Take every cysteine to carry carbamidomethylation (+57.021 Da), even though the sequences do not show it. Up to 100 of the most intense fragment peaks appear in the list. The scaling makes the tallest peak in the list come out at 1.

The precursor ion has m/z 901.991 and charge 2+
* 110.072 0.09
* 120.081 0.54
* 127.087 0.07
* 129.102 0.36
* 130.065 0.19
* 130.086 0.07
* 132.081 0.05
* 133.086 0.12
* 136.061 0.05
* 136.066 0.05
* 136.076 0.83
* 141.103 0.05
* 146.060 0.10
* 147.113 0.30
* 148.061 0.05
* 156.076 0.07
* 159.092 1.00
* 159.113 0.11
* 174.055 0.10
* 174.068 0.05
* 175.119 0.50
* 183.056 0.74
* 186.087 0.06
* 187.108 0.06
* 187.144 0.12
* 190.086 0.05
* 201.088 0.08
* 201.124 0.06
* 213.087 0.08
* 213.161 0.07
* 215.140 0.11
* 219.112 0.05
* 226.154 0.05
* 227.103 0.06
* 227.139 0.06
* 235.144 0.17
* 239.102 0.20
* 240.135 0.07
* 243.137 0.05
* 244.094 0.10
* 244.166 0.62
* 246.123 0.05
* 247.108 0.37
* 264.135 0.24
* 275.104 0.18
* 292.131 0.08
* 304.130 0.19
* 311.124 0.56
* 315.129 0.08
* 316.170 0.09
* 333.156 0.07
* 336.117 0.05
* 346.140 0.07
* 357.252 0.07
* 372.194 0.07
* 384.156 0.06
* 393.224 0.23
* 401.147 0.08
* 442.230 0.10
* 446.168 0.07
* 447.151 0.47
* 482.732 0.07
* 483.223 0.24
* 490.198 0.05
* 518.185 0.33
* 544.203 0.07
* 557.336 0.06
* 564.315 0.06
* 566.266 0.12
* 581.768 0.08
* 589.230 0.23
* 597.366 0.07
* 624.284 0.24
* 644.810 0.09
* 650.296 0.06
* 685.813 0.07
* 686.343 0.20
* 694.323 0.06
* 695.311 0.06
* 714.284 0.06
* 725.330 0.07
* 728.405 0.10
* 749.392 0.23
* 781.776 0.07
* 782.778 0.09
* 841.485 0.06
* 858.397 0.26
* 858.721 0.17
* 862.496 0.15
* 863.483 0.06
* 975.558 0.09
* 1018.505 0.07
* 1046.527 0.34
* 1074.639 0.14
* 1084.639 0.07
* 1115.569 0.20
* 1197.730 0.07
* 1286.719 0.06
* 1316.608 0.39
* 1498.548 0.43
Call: QYGDAAIMALVLEALPK
How sure: 90%
Calculated mass: 1801.9648 Da | Order not shown by the fragments: Q1-Y2, G3-A6, M8-L12, E13-A14
Explained peaks:
129.102	y1-H2O
130.086	y1-NH3
136.076	imm Y
147.113	y1
226.154	y2-H2O
227.139	y2-NH3
244.094	GDA internal
244.166	y2
264.135	a2
275.104	b2-NH3
292.131	b2
315.129	GDAA internal
316.170	AIM internal
357.252	y3
446.168	b4-H2O
447.151	b4-NH3
518.185	b5-NH3
557.336	y5
589.230	b6-NH3
1084.639	y10
1115.569	b11-H2O
1197.730	y11

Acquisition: Species in the dataset: Spodoptera frugiperda and Trichoplusia ni. Sample conditions: strain: Sf21; material: cells; extract: tryptic peptides, high pH reversed-phase prefractionated; method: MaxQuant Andromeda peak list, HCD FTMS. Digestion enzyme: trypsin. These are deconvoluted peaks, so an ion of higher charge, the precursor included, can appear at its 1+ m/z.